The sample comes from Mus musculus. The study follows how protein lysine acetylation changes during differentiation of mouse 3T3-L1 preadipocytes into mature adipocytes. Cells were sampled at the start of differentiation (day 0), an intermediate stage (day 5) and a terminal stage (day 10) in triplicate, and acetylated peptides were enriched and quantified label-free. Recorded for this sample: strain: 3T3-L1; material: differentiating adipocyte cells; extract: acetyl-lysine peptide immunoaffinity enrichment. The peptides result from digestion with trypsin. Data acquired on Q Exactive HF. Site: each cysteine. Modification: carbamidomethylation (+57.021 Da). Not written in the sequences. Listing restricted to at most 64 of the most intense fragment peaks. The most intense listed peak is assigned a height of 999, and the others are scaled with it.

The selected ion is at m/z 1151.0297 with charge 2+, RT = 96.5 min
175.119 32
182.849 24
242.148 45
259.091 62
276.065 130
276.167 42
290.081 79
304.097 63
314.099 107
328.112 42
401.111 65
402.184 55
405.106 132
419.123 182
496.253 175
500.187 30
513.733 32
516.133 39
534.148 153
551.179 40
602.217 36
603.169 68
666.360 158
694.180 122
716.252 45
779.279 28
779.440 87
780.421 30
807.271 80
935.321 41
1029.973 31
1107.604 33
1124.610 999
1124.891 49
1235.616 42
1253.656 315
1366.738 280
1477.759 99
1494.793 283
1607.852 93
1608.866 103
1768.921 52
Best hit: DCEECIQLEPTFIK[Acetyl]GYTR (prob. 99%)
Elemental formula: C99H153N25O34S2 | Matched intensity: 79% | Stretches of unproven order: D1-C2, P10-F12, G15-Y16
Assignments:
175.119 32 y1
182.849 24 n/a
242.148 45 int. IQ
259.091 62 int. EE
276.065 130 b2
276.167 42 y2
290.081 79 int. CE
304.097 63 n/a
314.099 107 n/a
328.112 42 n/a
401.111 65 int. CEE-H2O
402.184 55 int. CIQ
405.106 132 b3
419.123 182 int. CEE
496.253 175 y4
500.187 30 n/a
513.733 32 n/a
516.133 39 b4-H2O
534.148 153 b4
551.179 40 n/a
602.217 36 n/a
603.169 68 n/a
666.360 158 y5
694.180 122 b5
716.252 45 n/a
779.279 28 n/a
779.440 87 y6
780.421 30 n/a
807.271 80 b6
935.321 41 b7
1029.973 31 n/a
1107.604 33 n/a
1124.610 999 y9
1124.891 49 n/a
1235.616 42 n/a
1253.656 315 y10
1366.738 280 y11
1477.759 99 y12-NH3
1494.793 283 y12
1607.852 93 n/a
1608.866 103 n/a
1768.921 52 n/a